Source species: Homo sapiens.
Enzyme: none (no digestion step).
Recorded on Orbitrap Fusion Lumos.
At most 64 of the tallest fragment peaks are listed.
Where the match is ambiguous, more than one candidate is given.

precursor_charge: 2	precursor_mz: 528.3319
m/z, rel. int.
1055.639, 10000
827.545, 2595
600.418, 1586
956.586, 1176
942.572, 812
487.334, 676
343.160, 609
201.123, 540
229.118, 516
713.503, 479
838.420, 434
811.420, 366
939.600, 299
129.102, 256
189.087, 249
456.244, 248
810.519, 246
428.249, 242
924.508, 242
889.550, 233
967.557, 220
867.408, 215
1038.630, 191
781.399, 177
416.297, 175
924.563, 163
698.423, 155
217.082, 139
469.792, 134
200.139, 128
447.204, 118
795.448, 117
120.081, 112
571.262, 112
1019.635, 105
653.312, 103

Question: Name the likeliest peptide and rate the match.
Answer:
  VENILAKRL [0.99]

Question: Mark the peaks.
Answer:
416.297 → y3+
487.334 → y4+
600.418 → y5+
713.503 → y6+
827.545 → y7+
956.586 → y8+
229.118 → b2+
343.160 → b3+
456.244 → b4+
924.563 → b8+
810.519 → y7-NH3+
469.792 → y8-H2O++
201.123 → a2+
428.249 → a4+

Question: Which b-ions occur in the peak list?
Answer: b2, b3, b4 and b8.

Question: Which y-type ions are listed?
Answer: y3, y4, y5, y6, y7 and y8.

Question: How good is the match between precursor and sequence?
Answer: The calculated value is m/z 528.3322, and the resulting error is -0.6 ppm.